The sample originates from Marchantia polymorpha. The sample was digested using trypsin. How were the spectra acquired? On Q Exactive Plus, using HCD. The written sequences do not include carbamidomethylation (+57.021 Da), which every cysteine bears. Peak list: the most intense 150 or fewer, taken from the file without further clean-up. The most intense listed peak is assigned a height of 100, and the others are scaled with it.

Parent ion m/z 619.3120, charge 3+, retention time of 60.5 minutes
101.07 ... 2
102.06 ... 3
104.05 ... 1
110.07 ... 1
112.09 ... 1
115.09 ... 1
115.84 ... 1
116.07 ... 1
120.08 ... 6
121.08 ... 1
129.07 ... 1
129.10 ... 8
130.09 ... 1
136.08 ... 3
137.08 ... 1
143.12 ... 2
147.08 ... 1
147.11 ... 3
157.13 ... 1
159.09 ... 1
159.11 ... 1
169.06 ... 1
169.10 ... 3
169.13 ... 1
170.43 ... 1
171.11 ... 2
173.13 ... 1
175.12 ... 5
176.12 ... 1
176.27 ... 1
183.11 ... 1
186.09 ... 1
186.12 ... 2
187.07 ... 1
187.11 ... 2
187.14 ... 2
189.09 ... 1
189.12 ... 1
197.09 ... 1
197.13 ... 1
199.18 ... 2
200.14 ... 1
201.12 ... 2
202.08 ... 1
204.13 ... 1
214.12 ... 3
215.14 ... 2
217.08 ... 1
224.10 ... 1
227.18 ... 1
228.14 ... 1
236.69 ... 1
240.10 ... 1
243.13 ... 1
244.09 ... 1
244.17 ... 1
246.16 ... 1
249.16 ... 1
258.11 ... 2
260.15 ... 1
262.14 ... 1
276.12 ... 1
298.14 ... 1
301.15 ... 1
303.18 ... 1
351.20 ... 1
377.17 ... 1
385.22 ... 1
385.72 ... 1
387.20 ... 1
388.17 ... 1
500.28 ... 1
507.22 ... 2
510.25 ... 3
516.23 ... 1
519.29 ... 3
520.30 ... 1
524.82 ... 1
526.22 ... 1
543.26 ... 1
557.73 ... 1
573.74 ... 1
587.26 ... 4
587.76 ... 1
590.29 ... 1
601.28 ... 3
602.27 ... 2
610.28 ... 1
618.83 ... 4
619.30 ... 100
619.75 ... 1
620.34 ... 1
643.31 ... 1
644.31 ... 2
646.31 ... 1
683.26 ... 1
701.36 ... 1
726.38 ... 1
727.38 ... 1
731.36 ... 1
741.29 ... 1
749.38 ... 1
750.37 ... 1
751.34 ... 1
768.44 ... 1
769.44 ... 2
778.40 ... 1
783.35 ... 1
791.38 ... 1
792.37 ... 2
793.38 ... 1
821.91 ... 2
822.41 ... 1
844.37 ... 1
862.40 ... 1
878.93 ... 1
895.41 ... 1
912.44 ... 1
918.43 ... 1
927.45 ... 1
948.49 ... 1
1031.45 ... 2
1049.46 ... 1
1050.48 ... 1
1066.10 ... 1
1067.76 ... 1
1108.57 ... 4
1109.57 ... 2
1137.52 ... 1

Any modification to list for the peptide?
No, there is none to report.

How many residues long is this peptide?
Length: 17 residues.

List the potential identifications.
#1 VNSSTMKPVYETPAFGK	very high, 99%

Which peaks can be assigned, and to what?
y1-H2O+ (129.10) | imm(F) (120.08) | y10+ (1108.57) | imm(Y) (136.08) | y5+ (519.29) | y1+ (147.11) | b2+ (214.12) | imm(E) (102.06) | internal-SST-H2O (258.11) | y15++ (821.91) | a2+ (186.12) | y10+ 13C (1109.57) | y2-NH3+ (187.11) | y1-NH3+ (130.09) | y2+ (204.13) | y15++ 13C (822.41) | b2-NH3+ (197.09) | b3+ (301.15) | b11-NH3++ (610.28) | imm(M) (104.05) | y16++ (878.93) | y8+ (912.44) | y7-H2O+ (731.36) | y13-NH3++ (726.38) | y8-NH3+ (895.41) | y7+ (749.38) | y14++ (778.40) | b9-NH3+ (927.45) | imm(F) 13C (121.08) | y3+ (351.20) | y5+ 13C (520.30) | y5++ (260.15) | internal-SST (276.12) | imm(Y) 13C (137.08)